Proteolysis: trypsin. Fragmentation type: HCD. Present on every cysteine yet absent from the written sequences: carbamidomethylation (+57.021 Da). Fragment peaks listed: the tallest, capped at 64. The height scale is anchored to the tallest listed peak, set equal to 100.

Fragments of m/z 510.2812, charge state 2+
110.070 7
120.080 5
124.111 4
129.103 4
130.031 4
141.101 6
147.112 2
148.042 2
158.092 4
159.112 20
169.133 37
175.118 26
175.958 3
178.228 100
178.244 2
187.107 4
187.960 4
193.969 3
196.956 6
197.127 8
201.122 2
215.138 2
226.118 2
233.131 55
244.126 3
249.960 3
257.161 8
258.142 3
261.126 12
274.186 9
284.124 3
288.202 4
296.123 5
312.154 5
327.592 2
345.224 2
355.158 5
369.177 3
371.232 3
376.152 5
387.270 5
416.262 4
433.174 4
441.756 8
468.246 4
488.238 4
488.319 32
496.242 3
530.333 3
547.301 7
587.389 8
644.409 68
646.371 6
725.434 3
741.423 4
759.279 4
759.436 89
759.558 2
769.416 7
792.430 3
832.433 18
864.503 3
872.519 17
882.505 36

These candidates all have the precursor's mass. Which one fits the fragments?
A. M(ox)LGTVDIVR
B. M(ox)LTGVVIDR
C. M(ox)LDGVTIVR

C = M(ox)LDGVTIVR. Matched b and y ions per candidate: 6 for A, 4 for B and 11 for C.

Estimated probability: 0.99
Ion assignments:
y(7) 759.436
y(6) 644.409
a(2) 233.131
y(4) 488.319
y(1) 175.118
y(8) 872.519
b(2) 261.126
y(2) 274.186
y(2)-NH3 257.161
y(5) 587.389
b(2)-CH4SO 197.127
y(3) 387.270
b(3)-CH4SO 312.154
b(3) 376.152
y(7)-H2O 741.423
b(5)-CH4SO 468.246
b(4) 433.174
y(1)-NH3 158.092
b(4)-CH4SO 369.177
internal-GVT 258.142
internal-VT 201.122
internal-TI 215.138